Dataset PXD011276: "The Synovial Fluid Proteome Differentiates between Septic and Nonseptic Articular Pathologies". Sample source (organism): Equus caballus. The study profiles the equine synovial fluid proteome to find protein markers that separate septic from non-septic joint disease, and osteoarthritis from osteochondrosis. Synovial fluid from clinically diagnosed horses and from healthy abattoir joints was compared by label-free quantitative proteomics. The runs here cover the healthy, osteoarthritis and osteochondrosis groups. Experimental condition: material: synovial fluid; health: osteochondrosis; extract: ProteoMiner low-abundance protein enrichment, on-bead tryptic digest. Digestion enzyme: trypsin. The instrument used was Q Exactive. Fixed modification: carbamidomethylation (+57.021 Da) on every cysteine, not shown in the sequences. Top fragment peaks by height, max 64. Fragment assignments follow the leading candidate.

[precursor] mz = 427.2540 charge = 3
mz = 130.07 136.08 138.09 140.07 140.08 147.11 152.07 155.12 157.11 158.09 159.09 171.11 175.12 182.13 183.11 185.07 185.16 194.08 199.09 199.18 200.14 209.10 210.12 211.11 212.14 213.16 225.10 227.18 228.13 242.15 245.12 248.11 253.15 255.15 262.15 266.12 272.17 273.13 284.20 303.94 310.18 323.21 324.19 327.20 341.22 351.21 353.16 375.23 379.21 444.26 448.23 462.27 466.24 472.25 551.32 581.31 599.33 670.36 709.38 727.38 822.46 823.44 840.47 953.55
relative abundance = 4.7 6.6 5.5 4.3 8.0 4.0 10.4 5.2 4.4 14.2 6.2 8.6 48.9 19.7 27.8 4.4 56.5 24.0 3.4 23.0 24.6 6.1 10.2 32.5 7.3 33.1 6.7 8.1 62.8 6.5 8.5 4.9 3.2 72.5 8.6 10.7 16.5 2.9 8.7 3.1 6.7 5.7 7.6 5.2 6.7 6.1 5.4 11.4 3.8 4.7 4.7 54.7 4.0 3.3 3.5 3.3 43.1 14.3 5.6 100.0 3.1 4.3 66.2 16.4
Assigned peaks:
  175.12 y1
  262.15 y2
  375.23 y3
  462.27 y4
  599.33 y5
  670.36 y6
  727.38 y7
  840.47 y8
  953.55 y9
  228.13 b2
  327.20 b3
  157.11 y1-H2O
  158.09 y1-NH3
  245.12 y2-NH3
  444.26 y4-H2O
  581.31 y5-H2O
  709.38 y7-H2O
  822.46 y8-H2O
  823.44 y8-NH3
  210.12 b2-H2O
  211.11 b2-NH3
  310.18 b3-NH3
  200.14 a2
  171.11 int(LG)
  185.16 int(VL-CO)
  199.18 int(LL-CO)
  209.10 int(AH)
  213.16 int(VL)
  225.10 int(HS)
  227.18 int(LL)
  242.15 int(LGA)
  266.12 int(GAH)
  284.20 int(LLG)
  341.22 int(QVL)
  353.16 int(GAHS)
  379.21 int(LGAH)
Ranked matches:
#1 VQVLLGAHSLSR: 0.99
Modified residues: none; Elemental formula: C56H98N18O16; Monoisotopic mass: 1278.7408 Da; Intensity explained: 73%; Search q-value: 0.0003; From protein: Complement factor D (A0A3Q2LBP6); Residues: 236-247; Order taken from the database: V1-Q2